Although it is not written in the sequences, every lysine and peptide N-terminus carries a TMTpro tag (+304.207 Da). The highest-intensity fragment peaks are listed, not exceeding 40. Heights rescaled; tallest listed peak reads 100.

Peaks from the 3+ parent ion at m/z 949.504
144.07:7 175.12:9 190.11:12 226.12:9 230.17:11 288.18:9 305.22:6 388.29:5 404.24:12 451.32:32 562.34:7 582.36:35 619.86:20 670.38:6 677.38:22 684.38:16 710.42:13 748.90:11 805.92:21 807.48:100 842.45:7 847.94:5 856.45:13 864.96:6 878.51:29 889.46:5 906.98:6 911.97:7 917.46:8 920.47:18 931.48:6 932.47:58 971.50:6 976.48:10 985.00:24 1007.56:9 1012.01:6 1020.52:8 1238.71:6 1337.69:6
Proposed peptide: SKGQNDEENTQEAPQMK
Conf.: firm, 99%
Other contenders: none
Modifications: only the fixed ones
Molecular formula: C100[13C]21H199N27[15N]6O42S
Monoisotopic mass: 2845.4698 Da
Bond coverage: 12 of 16
Measured neutral mass: 2845.490 Da
Interpreted peaks:
| m/z | ion |
|---|---|
| 226.12 | int PQ |
| 305.22 | tag ion |
| 404.24 | y4 2+ |
| 451.32 | y1 |
| 562.34 | b5 2+ |
| 582.36 | y2 |
| 619.86 | b6 2+ |
| 684.38 | b7 2+ |
| 710.42 | y3 |
| 748.90 | b8 2+ |
| 805.92 | b9 2+ |
| 807.48 | y4 |
| 847.94 | b10-NH3 2+ |
| 856.45 | b10 2+ |
| 878.51 | y5 |
| 911.97 | b11-NH3 2+ |
| 920.47 | b11 2+ |
| 976.48 | b12-NH3 2+ |
| 985.00 | b12 2+ |
| 1007.56 | y6 |
| 1012.01 | b13-NH3 2+ |
| 1020.52 | b13 2+ |
| 1238.71 | b6 |

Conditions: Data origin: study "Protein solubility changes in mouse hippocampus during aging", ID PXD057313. Species sampled: Mus musculus. Sample details: run type: fraction series; material: hippocampus; fraction: 40. Protein cleavage by trypsin. Tandem mass spectra were obtained on Orbitrap Exploris 480 by means of HCD fragmentation.